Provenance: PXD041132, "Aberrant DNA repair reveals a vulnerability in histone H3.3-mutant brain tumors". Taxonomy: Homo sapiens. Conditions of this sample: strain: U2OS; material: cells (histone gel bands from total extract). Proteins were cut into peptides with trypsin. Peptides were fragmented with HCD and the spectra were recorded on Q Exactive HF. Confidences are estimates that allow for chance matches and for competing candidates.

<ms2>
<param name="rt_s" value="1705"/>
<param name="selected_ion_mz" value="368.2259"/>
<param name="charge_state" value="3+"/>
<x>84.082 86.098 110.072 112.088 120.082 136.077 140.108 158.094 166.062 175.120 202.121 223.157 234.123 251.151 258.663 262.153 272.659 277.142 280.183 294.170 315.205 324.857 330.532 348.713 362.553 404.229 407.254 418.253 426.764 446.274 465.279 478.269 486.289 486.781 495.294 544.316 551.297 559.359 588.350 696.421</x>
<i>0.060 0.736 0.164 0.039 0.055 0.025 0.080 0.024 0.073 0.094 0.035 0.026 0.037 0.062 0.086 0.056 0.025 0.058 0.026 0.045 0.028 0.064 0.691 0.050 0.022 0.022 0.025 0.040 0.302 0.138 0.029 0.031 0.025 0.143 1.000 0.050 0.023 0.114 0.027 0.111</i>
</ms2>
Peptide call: IHRHLK[Propionyl]SR - 0.90
Molecular formula: C48H83N19O11; Mass error: +3.6 ppm; Intensity explained: 85%; Cleavages seen: 7 of 7; From protein: Histone H2A.Z (H2AZ1, P0C0S5); Residues: 33-40; Taxon: Homo sapiens; Neutral mass: 1101.656 Da; Order taken from the database: none
What each peak is:
y1+ 175.120
y2+ 262.153
y3+ 446.274
y4+ 559.359
y4++ 280.183
y5+ 696.421
y5++ 348.713
y6++ 426.764
y7++ 495.294
y7+++ 330.532
b2+ 251.151
b3+ 407.254
b4+ 544.316
b4++ 272.659
y1-NH3+ 158.094
y6-NH3++ 418.253
y7-H2O++ 486.289
y7-NH3++ 486.781
a2+ 223.157
precursor-NH3+++ 362.553
internal-HR 294.170
imm L/I 86.098
imm H 110.072
imm R-NH3 112.088